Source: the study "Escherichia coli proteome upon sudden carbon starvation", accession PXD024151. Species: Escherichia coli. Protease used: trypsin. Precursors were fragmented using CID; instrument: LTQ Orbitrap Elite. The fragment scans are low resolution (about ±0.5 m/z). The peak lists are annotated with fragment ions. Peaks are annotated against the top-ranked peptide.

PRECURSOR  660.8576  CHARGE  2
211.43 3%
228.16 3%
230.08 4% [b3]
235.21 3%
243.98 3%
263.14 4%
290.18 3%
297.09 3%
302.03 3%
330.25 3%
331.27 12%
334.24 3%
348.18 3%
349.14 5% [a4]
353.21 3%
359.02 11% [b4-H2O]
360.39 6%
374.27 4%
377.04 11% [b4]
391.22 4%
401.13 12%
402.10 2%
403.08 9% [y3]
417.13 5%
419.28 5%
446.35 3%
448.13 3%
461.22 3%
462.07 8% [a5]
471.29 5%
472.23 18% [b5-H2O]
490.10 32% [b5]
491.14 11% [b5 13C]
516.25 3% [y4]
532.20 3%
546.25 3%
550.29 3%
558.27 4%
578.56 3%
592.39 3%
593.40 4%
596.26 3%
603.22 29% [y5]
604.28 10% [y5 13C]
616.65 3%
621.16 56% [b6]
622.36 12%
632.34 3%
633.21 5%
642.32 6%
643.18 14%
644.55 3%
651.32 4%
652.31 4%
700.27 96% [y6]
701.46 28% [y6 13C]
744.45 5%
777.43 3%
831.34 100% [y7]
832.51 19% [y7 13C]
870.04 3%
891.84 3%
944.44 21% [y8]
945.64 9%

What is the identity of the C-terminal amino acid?
R = arginine.

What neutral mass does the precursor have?
It is 1319.701 Da, since (m/z − 1.00728) × 2 gives that value.

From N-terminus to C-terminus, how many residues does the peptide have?
The peptide is 12 residues long.

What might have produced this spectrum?
AASFIMPSIIDR
Posterior probability: 99%

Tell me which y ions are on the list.
y3, y4, y5, y6, y7 and y8.